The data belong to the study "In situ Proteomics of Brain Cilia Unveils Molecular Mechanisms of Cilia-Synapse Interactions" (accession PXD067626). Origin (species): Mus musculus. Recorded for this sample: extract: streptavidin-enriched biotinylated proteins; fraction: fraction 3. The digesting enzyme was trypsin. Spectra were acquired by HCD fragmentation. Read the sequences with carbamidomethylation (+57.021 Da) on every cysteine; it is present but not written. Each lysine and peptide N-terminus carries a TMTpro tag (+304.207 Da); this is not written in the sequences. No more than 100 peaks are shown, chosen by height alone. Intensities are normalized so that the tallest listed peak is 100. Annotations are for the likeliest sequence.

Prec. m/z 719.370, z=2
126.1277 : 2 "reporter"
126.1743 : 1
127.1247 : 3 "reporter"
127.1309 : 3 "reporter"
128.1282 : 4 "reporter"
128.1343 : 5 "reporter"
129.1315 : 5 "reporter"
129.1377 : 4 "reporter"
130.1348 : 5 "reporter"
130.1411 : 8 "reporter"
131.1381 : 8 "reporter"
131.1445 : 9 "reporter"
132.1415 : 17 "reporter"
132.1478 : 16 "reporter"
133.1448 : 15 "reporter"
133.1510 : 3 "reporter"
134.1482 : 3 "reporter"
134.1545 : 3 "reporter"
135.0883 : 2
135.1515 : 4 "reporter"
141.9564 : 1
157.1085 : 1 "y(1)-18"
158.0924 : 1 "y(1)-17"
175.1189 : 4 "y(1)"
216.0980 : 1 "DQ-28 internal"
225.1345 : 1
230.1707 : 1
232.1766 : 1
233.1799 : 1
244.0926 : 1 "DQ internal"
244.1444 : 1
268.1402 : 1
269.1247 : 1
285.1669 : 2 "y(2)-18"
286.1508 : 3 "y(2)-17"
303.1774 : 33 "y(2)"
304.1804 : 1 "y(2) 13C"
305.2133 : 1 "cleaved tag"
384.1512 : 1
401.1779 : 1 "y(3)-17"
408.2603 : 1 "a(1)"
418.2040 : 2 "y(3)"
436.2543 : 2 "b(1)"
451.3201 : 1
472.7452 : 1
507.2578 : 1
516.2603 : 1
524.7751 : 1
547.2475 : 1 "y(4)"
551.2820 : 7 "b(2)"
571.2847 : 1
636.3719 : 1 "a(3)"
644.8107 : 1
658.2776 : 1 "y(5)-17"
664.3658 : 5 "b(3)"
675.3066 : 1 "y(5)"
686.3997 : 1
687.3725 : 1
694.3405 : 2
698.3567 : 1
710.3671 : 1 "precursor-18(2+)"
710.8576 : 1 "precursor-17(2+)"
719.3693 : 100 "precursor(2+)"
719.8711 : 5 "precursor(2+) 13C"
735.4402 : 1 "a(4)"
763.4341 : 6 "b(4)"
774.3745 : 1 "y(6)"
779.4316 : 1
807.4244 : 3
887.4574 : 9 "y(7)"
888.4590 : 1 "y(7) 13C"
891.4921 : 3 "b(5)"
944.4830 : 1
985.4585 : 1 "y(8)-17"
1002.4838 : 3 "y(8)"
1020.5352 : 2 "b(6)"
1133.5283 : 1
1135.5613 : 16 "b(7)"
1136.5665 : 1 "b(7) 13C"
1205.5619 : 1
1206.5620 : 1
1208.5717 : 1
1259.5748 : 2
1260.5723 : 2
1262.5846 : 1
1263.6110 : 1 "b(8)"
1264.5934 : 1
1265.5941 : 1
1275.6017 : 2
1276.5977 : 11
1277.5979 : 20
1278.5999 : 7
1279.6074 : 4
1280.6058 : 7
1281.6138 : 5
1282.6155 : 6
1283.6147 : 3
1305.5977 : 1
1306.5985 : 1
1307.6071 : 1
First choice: MDLVQEDQR - confident
Chemical formula: C53[13C]7H101N15[15N]2O21S; Matched intensity: 76%; Cleavages seen: 8 of 8; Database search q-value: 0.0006; Stretches of unproven order: none